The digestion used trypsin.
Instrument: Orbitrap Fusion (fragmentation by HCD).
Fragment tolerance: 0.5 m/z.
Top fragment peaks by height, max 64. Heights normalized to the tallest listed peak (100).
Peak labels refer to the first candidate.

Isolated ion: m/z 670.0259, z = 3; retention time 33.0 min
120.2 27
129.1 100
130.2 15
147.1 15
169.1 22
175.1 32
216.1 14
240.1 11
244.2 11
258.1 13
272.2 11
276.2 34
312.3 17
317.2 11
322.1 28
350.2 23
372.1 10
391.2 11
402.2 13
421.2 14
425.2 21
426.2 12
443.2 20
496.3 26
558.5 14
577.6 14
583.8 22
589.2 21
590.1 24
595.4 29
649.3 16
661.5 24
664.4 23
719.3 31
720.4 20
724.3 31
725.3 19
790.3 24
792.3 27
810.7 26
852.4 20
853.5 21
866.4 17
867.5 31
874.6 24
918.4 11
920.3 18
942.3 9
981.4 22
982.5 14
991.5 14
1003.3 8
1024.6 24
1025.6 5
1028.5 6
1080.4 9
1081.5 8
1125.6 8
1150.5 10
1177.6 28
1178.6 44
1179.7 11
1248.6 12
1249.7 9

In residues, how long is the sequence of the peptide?
Peptide length = 18 residues.

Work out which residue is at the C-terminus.
The residue is arginine (R).

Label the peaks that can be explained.
- y1, 175.1
- y2, 312.3
- y3, 425.2
- y4, 496.3
- y5, 595.4
- y6, 724.3
- y7, 852.4
- y8, 981.4
- y9, 1080.4
- y10, 1177.6
- y10^2, 589.2
- y11, 1248.6
- y15^2, 810.7
- y16^2, 874.6
- b15^2, 792.3
- b3-NH3, 372.1
- y6+i, 725.3
- y8+i, 982.5
- y9+i, 1081.5
- y11+i, 1249.7

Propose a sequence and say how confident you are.
(+42.01)-AFKDAGKAPVEQEVAIHR - 99%

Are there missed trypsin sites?
2, namely after K3 and K7.